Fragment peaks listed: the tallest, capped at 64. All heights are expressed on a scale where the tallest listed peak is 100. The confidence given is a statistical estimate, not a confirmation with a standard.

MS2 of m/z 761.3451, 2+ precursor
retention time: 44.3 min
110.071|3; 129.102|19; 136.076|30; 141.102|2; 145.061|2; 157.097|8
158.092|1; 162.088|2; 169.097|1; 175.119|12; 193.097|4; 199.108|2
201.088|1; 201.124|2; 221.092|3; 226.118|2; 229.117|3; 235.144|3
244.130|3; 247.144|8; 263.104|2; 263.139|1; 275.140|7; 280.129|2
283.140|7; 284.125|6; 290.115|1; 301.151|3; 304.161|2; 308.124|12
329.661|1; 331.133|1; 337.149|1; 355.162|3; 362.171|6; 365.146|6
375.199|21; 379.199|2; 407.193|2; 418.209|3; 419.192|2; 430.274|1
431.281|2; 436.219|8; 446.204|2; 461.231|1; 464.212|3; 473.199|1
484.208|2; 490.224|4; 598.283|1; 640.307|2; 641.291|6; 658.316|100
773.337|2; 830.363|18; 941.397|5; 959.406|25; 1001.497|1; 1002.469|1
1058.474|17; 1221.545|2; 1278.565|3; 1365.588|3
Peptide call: GVSGYVEGDPADAER
P(correct): 0.99
Close rivals: nothing close
PTMs: none
Chemical formula: C63H96N18O26
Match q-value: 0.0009
Observed mass: 1520.676 Da
Annotation: 129.10 (a(2)); 136.08 (Imm-Y); 141.10 (internal-PA-28); 145.06 (internal-SG); 157.10 (b(2)); 158.09 (y(1)-17); 169.10 (internal-PA); 175.12 (y(1)); 193.10 (internal-GY-28); 201.09 (internal-AE); 201.12 (internal-VE-28); 221.09 (internal-GY); 226.12 (b(3)-18); 229.12 (internal-VE); 235.14 (internal-YV-28); 244.13 (b(3)); 263.14 (internal-YV); 283.14 (b(4)-18); 284.13 (internal-DPA); 290.12 (internal-SGY-18); 301.15 (b(4)); 304.16 (y(2)); 308.12 (internal-SGY); 355.16 (internal-PADA); 375.20 (y(3)); 407.19 (internal-VSGY); 436.22 (a(5)); 446.20 (b(5)-18); 464.21 (b(5)); 473.20 (y(4)-17); 490.22 (y(4)); 640.31 (y(6)-18); 641.29 (y(6)-17); 658.32 (y(6)); 773.34 (y(7)); 830.36 (y(8)); 941.40 (y(9)-18); 959.41 (y(9)); 1058.47 (y(10)); 1221.55 (y(11)); 1278.57 (y(12)); 1365.59 (y(13))

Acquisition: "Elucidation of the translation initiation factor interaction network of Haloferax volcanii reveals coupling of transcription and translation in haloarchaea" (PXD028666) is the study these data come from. Species: Haloferax volcanii. The sample: material: cytoplasmic extract, nickel affinity eluate; extract: His6-tag co-affinity isolation, tryptic digest. Protease used: trypsin. Instrument used: LTQ Orbitrap Velos. Fragmentation used: HCD.